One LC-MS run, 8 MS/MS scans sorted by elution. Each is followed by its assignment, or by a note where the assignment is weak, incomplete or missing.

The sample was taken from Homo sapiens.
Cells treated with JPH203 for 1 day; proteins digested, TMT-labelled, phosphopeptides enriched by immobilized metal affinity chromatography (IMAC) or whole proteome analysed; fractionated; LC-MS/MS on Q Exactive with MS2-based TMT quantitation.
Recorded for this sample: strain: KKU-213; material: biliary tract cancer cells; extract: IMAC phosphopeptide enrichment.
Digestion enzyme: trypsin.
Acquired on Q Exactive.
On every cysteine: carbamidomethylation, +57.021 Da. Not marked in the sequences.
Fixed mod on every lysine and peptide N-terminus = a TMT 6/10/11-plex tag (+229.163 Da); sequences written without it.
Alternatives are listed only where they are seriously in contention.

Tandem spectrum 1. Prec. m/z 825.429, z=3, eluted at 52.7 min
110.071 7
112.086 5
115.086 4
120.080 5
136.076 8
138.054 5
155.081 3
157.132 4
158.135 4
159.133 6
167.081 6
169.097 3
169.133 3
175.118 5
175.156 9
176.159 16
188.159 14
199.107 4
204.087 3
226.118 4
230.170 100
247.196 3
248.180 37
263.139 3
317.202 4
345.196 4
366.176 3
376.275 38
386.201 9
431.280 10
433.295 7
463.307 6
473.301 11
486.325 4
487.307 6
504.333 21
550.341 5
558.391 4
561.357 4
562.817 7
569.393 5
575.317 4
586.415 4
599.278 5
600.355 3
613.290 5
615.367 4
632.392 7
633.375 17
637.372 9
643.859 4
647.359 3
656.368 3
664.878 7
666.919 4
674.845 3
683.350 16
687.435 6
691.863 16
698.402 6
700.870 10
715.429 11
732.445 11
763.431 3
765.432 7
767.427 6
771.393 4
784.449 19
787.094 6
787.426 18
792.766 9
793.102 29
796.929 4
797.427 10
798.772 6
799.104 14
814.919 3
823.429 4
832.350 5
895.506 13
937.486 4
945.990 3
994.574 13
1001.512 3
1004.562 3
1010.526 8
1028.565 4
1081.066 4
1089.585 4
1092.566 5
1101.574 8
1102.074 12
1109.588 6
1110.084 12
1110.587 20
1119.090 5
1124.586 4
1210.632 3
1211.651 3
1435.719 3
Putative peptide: SRIES[Phospho]PERTDVYVEQK
ID confidence: 98%
Chemical formula: C98[13C]8H175N26[15N]2O37P
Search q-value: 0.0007
Source protein: Zinc finger and BTB domain-containing protein 34 (ZBTB34, Q8NCN2)
Taxon: Homo sapiens
What each peak is: 112.086 [imm. R-NH3], 136.076 [imm. Y], 230.170 [tag ion], 317.202 [b1], 376.275 [y1], 473.301 [b2], 486.325 [y2-H2O], 487.307 [y2-NH3], 504.333 [y2], 558.391 [a3], 599.278 [int(PERTD)], 615.367 [y3-H2O], 633.375 [y3], 687.435 [a4], 691.863 [b10-H3PO4 2+], 698.402 [b4-NH3], 715.429 [b4], 732.445 [y4], 784.449 [b5-H3PO4], 792.766 [parent-H3PO4 3+], 796.929 [y11 2+], 895.506 [y5], 994.574 [y6], 1092.566 [y7-NH3]

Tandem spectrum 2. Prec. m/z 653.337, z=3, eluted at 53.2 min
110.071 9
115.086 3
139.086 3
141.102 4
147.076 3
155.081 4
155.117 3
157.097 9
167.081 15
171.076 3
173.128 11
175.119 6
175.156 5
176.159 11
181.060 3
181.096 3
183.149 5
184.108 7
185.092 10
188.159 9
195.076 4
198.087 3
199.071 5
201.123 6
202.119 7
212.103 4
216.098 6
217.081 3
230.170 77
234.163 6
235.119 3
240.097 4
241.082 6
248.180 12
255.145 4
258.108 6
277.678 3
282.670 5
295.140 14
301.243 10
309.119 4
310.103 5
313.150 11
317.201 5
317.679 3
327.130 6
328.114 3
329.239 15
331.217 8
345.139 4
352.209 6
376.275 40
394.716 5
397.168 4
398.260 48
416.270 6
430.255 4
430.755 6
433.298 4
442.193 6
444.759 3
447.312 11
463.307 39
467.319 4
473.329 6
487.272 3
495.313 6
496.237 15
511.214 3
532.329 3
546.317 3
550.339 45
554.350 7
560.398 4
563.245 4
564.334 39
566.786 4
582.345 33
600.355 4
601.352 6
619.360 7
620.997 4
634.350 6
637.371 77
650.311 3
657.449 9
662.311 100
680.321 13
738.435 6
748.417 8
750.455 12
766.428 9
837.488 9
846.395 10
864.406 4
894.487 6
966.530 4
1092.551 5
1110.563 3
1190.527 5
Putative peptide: VS[Phospho]PSPSQESLSSSK
ID confidence: 99%
Chemical formula: C74[13C]8H139N18[15N]2O32P
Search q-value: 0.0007
Source protein: WD repeat-containing protein 44 (WDR44, Q5JSH3)
Taxon: Homo sapiens
What each peak is: 157.097 [int(PS-CO)], 167.081 [int(PS-H2O)], 173.128 [int(SL-CO)], 185.092 [int(PS)], 198.087 [int(SQ-H2O)], 199.071 [int(ES-H2O)], 201.123 [int(SL)], 216.098 [int(SQ)], 217.081 [int(ES)], 230.170 [tag ion], 240.097 [int(QE-H2O)], 258.108 [int(QE)], 295.140 [int(PSQ-H2O)], 301.243 [a1], 313.150 [int(PSQ)], 327.130 [int(SQE-H2O)], 329.239 [b1], 345.139 [int(SQE)], 376.275 [y1], 398.260 [b2-H3PO4], 442.193 [int(PSQE)], 463.307 [y2], 495.313 [b3-H3PO4], 496.237 [b2], 532.329 [y3-H2O], 550.339 [y3], 582.345 [b4-H3PO4], 619.360 [y4-H2O], 637.371 [y4], 662.311 [b4-H2O], 680.321 [b4], 750.455 [y5], 766.428 [b6-H3PO4], 837.488 [y6], 846.395 [b6-H2O], 864.406 [b6], 894.487 [b7-H3PO4], 966.530 [y7], 1110.563 [b9-H3PO4], 1190.527 [b9-H2O]

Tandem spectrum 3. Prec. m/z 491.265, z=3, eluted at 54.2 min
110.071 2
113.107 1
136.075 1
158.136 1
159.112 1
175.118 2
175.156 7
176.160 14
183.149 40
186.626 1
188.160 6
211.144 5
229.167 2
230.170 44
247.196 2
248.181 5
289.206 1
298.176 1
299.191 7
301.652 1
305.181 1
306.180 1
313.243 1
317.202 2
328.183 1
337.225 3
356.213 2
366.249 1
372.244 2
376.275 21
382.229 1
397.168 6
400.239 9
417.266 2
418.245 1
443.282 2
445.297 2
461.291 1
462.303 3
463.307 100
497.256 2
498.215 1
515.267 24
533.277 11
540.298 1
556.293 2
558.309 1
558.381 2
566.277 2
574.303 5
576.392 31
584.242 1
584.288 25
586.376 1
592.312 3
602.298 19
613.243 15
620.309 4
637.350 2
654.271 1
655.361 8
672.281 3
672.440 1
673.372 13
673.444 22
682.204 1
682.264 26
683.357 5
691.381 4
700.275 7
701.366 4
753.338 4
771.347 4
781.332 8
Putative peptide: S[Phospho]TDSVPISK
ID confidence: 55%
Alternative assignments: ST[Phospho]DSVPISK [45%]
The doubt is over which residue is modified.
Source protein: Transforming acidic coiled-coil-containing protein 2 (TACC2, O95359)
Taxon: Homo sapiens
What each peak is for the first candidate: 183.149 [int(PI-CO)], 211.144 [int(PI)], 230.170 [tag ion], 298.176 [int(PIS)], 337.225 [y4 2+], 376.275 [y1], 397.168 [b1], 400.239 [b2-H3PO4], 445.297 [y2-H2O], 463.307 [y2], 498.215 [b2], 515.267 [b3-H3PO4], 558.381 [y3-H2O], 576.392 [y3], 602.298 [b4-H3PO4], 613.243 [b3], 672.281 [a4], 673.444 [y4], 682.264 [b4-H2O], 700.275 [b4], 701.366 [b5-H3PO4], 781.332 [b5-H2O]

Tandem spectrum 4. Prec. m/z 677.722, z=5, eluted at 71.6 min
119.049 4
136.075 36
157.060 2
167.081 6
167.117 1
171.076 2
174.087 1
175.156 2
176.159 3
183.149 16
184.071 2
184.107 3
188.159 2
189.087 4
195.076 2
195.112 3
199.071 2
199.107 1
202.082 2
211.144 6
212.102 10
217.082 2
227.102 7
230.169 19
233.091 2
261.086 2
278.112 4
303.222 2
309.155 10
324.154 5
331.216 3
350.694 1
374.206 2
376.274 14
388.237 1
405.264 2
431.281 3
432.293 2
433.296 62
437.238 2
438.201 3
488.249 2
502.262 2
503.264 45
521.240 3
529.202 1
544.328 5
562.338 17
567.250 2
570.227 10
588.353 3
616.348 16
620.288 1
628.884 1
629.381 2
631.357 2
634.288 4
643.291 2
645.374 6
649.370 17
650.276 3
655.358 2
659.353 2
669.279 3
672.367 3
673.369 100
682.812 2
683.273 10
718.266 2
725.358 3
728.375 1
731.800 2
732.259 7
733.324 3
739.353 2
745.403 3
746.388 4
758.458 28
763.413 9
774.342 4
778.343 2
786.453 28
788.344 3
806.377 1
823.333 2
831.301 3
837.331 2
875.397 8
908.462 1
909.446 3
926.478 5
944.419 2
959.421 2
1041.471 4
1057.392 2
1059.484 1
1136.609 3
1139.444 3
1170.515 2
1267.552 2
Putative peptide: TGDLGIPPNPEDRS[Phospho]PS[Phospho]PEPIYNSEGK
ID confidence: 99%
Chemical formula: C135[13C]8H226N34[15N]2O54P2
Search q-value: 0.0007
Source protein: Splicing factor 1 (SF1, Q15637)
Taxon: Homo sapiens
What each peak is: 136.075 [imm. Y], 167.117 [int(PP-CO)], 174.087 [int(NS-CO)], 183.149 [int(IP-CO)], 184.071 [int(NS-H2O)], 184.107 [int(PN-CO)], 189.087 [int(SE-CO)], 195.112 [int(PP)], 199.071 [int(SE-H2O)], 199.107 [int(PE-CO)], 202.082 [int(NS)], 211.144 [int(IP)], 212.102 [int(PN)], 217.082 [int(SE)], 227.102 [int(PE)], 230.169 [tag ion], 278.112 [int(YN)], 303.222 [a1], 309.155 [int(PPN)], 324.154 [int(PEP)], 331.216 [b1], 374.206 [int(PIY)], 376.274 [y1], 388.237 [b2], 433.296 [y2], 437.238 [int(PEPI)], 488.249 [int(PIYN)], 503.264 [b3], 544.328 [y3-H2O], 562.338 [y3], 588.353 [a4], 616.348 [b4], 631.357 [y4-H2O], 645.374 [a5], 649.370 [y4], 650.276 [int(PPNPED)], 655.358 [b5-H2O], 673.369 [b5], 745.403 [y5-H2O], 746.388 [y5-NH3], 758.458 [a6], 763.413 [y5], 786.453 [b6], 908.462 [y6-H2O], 909.446 [y6-NH3], 926.478 [y6], 1136.609 [y8]

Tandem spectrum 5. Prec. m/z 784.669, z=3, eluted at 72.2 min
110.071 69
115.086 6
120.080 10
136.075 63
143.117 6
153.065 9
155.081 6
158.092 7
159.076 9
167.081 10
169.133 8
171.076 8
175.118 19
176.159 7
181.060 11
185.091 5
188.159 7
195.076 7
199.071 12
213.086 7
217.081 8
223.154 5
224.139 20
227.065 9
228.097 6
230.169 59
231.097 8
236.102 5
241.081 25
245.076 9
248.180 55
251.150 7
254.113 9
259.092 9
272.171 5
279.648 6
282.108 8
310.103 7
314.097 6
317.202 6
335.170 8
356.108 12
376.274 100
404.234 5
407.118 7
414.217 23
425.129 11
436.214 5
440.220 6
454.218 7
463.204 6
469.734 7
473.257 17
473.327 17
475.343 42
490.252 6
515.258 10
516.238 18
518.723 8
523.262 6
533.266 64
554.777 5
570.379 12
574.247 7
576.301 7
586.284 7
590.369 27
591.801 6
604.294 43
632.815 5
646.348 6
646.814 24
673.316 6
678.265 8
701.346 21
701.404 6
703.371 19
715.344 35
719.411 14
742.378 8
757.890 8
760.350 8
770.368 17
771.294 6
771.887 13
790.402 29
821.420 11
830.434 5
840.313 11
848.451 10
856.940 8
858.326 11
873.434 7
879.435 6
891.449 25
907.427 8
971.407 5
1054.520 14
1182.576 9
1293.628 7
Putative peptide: SSS[Phospho]MS[Phospho]SLTGAYTSGIPSSSR
ID confidence: 55%
Alternative assignments: SSS[Phospho]MSS[Phospho]LTGAYTSGIPSSSR [35%]
The doubt is over which residue is modified.
Source protein: Nuclear envelope pore membrane protein POM 121C (POM121C, A8CG34)
Taxon: Homo sapiens
What each peak is for the first candidate: 136.075 [imm. Y], 158.092 [y1-NH3], 175.118 [y1], 230.169 [tag ion], 317.202 [b1], 404.234 [b2], 436.214 [y4], 473.257 [b3-H3PO4], 515.258 [y5-H2O], 516.238 [y5-NH3], 533.266 [y5], 604.294 [b4-H3PO4], 646.348 [y6], 703.371 [y7], 742.378 [y15 2+], 771.294 [b5-H3PO4], 790.402 [y8], 858.326 [b6-H3PO4], 873.434 [y9-H2O], 891.449 [y9], 971.407 [b7-H3PO4], 1054.520 [y10], 1182.576 [y12]

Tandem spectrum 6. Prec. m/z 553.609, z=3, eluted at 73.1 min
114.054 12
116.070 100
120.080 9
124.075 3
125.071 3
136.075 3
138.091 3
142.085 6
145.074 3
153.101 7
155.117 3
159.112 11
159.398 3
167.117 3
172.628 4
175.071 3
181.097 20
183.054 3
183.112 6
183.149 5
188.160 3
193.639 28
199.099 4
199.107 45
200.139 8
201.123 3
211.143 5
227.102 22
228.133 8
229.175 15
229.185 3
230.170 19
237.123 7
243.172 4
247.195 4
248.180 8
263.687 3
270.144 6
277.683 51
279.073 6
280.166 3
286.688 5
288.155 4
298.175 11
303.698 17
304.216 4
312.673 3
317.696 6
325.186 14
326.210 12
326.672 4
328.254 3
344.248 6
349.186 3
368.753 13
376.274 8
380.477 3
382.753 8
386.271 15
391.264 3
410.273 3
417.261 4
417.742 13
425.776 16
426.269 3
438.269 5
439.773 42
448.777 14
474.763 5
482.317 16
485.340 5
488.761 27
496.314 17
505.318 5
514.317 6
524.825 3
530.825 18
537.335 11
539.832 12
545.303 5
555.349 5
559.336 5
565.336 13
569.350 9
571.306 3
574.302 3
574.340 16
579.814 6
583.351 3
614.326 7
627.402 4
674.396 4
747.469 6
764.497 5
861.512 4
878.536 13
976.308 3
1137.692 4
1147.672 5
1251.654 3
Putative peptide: RVS[Phospho]PLNLSSVT[Phospho]P
ID confidence: 99%
Chemical formula: C63[13C]4H118N17[15N]O26P2
Source protein: Cell division cycle protein 23 homolog (CDC23, Q9UJX2)
Taxon: Homo sapiens
What each peak is: 116.070 [y1], 175.071 [int(SS)], 183.112 [int(LS-H2O)], 183.149 [int(PL-CO)], 193.639 [b1 2+], 199.107 [y2-H3PO4], 200.139 [int(LN-CO)], 201.123 [int(LS)], 211.143 [int(PL)], 228.133 [int(LN)], 230.170 [tag ion], 243.172 [b2 2+], 270.144 [int(LSS-H2O)], 277.683 [b3-H3PO4 2+], 279.073 [y2-H2O], 288.155 [int(LSS)], 298.175 [y3-H3PO4], 325.186 [int(PLN)], 326.210 [b4-H3PO4 2+], 326.672 [b3 2+], 382.753 [b5-H3PO4 2+], 386.271 [b1], 438.269 [int(PLNL)], 439.773 [b6-H3PO4 2+], 485.340 [b2], 488.761 [b6 2+], 496.314 [b7-H3PO4 2+], 539.832 [b8-H3PO4 2+], 545.303 [b7 2+], 579.814 [b8-H2O 2+], 583.351 [b9-H3PO4 2+], 764.497 [b5-H3PO4], 878.536 [b6-H3PO4]

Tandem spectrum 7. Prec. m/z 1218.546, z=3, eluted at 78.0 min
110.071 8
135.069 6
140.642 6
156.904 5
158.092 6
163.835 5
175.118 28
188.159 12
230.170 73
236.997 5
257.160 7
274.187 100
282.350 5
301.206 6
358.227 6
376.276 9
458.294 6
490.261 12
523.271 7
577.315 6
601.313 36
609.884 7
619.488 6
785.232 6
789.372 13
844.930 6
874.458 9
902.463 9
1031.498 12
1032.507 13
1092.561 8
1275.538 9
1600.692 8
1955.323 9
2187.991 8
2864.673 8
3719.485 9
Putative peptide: AGQDMGLEHGFEKPLDS[Phospho]AMS[Phospho]AEEDTDVR
ID confidence: 85%
Chemical formula: C141[13C]8H237N37[15N]2O59P2S2
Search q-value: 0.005
Source protein: M-phase phosphoprotein 8 (MPHOSPH8, Q99549)
Taxon: Homo sapiens
What each peak is: 110.071 [imm. H], 158.092 [y1-NH3], 175.118 [y1], 230.170 [tag ion], 257.160 [y2-NH3], 274.187 [y2], 301.206 [b1], 358.227 [b2], 458.294 [a3], 490.261 [y4], 601.313 [b4], 789.372 [b6], 874.458 [a7], 902.463 [b7], 1031.498 [b8], 1032.507 [b8 isotope], 1092.561 [b16 2+]

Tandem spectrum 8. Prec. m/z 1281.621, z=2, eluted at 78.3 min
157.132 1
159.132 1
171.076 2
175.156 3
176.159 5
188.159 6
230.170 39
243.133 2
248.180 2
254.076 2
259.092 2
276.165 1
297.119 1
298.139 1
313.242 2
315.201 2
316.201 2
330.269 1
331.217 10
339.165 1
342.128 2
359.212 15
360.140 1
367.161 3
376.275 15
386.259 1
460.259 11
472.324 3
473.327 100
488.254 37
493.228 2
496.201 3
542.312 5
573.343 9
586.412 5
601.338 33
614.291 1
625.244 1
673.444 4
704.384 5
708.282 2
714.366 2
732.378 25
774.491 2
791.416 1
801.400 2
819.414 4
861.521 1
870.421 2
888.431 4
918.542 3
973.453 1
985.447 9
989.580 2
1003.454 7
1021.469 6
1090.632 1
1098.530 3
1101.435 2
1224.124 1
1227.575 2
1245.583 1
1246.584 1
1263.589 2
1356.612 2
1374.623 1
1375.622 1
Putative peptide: EELMSS[Phospho]DLEETAGSTSIPK
ID confidence: 80%
Alternative assignments: EELMSSDLEET[Phospho]AGSTSIPK [15%]
The doubt is over which residue is modified.
Source protein: Nucleolar protein 56 (NOP56, O00567)
Taxon: Homo sapiens
What each peak is for the first candidate: 230.170 [tag ion], 243.133 [int(EL)], 259.092 [int(EE)], 331.217 [a1], 342.128 [int(EET-H2O)], 359.212 [b1], 360.140 [int(EET)], 376.275 [y1], 460.259 [a2], 473.327 [y2], 488.254 [b2], 573.343 [a3], 586.412 [y3], 601.338 [b3], 673.444 [y4], 704.384 [a4], 714.366 [b4-H2O], 732.378 [b4], 774.491 [y5], 791.416 [a5], 801.400 [b5-H2O], 819.414 [b5], 861.521 [y6], 888.431 [b6-H3PO4], 918.542 [y7], 989.580 [y8], 1003.454 [b7-H3PO4], 1090.632 [y9], 1101.435 [b7], 1245.583 [b9-H3PO4], 1246.584 [b9-H3PO4 isotope], 1374.623 [b10-H3PO4], 1375.622 [b10-H3PO4 isotope]